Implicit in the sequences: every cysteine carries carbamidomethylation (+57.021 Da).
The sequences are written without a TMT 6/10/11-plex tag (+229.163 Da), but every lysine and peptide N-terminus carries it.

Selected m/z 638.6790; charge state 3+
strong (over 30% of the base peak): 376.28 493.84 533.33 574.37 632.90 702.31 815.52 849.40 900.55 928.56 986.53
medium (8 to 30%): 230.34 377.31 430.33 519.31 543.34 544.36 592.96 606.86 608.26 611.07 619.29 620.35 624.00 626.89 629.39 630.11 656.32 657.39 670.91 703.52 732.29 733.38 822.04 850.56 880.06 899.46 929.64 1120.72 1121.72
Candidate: LAQCLLHFQSNTPR - 99%
Mods: only the fixed ones
Monoisotopic mass: 1913.0144 Da
Precursor error: +0.4 ppm
Bond coverage: 5 of 13
Species: Paratrimastix pyriformis
Measured neutral mass: 1913.015 Da
Ion assignments:
849.40 → y7
928.56 → b6
533.33 → b7²⁺
702.31 → y6 or b4
493.84 → y8²⁺
815.52 → b5
986.53 → y8
632.90 → precursor-H2O³⁺
900.55 → a6
574.37 → y5
606.86 → y10²⁺ or b8²⁺
670.91 → b9²⁺
929.64 → b6 M+1
850.56 → y7 M+1
822.04 → b12²⁺

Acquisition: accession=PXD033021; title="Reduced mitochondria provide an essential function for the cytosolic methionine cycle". Sampled organism(s): Paratrimastix pyriformis. Conditions of this sample: material: cells; tmt channels: differential centrifugation subcellular fractions (LOPIT). The digesting enzyme was trypsin. Acquisition: CID on Orbitrap Fusion. Fragment masses are of low resolution, good to about 0.5 m/z.